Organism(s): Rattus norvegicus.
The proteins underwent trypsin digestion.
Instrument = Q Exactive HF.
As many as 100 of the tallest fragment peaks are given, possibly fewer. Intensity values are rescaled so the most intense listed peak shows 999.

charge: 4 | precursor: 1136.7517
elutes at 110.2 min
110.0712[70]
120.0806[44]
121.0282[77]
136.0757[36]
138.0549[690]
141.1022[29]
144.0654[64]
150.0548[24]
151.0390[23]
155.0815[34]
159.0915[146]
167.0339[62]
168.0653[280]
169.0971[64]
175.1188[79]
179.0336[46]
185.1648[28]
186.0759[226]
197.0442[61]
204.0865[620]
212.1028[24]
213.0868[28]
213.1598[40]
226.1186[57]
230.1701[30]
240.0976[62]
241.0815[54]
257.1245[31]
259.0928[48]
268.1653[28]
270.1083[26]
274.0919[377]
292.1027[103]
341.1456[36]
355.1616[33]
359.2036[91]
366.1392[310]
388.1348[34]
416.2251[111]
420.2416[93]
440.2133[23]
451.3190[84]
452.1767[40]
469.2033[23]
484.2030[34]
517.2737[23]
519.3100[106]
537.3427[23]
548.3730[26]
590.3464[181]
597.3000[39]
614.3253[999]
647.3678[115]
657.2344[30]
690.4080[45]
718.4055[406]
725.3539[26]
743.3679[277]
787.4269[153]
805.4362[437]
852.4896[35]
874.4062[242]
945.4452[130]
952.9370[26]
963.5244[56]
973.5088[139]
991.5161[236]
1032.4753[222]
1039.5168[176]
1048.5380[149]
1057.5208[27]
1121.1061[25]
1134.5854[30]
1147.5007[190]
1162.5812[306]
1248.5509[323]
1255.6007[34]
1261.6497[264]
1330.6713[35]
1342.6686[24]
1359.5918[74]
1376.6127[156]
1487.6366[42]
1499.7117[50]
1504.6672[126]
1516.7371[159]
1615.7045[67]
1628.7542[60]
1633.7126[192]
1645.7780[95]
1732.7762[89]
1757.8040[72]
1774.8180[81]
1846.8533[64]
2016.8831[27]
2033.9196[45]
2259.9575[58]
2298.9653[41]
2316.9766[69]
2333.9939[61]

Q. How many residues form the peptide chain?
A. It contains 40 residues.

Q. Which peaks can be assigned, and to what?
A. 175.1188 (y1); 359.2036 (y3); 416.2251 (y4); 517.2737 (y5); 614.3253 (y6); 743.3679 (y7); 874.4062 (y8); 945.4452 (y9); 1032.4753 (y10); 1147.5007 (y11); 1248.5509 (y12); 1376.6127 (y13); 1504.6672 (y14); 1633.7126 (y15); 1732.7762 (y16); 420.2416 (b1); 519.3100 (b2); 590.3464 (b3); 647.3678 (b4); 718.4055 (b5); 805.4362 (b6); 991.5161 (b7); 1048.5380 (b8); 1162.5812 (b9); 1261.6497 (b10); 597.3000 (y6-NH3); 725.3539 (y7-H2O); 1359.5918 (y13-NH3); 1487.6366 (y14-NH3); 1615.7045 (y15-H2O); 787.4269 (b6-H2O); 973.5088 (b7-H2O); 1330.6713 (b11-H3PO4); 1516.7371 (b13-H3PO4); 1645.7780 (b14-H3PO4); 1774.8180 (b15-H3PO4); 2333.9939 (b20-H3PO4); 690.4080 (a5); 963.5244 (a7); 1134.5854 (a9); 141.1022 (int. PA-CO); 155.0815 (int. GP); 169.0971 (int. PA); 185.1648 (int. VL-CO); 213.1598 (int. VL); 226.1186 (int. GPA); 241.0815 (int. EE-H2O); 257.1245 (int. QQ); 259.0928 (int. EE); 268.1653 (int. PAV); 270.1083 (int. DGP); 341.1456 (int. DGPA); 388.1348 (int. EEE); 440.2133 (int. PTGPS); 159.0915 (immonium W)

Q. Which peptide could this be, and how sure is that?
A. [TMTpro]-DVAGASWGNVS[Phospho]GEEEEEEDGPAVLVEQQTDSAMEPTGPSR (confidence 0.99)

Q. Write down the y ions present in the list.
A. y1, y3, y4, y5, y6, y7, y8, y9, y10, y11, y12, y13, y14, y15 and y16.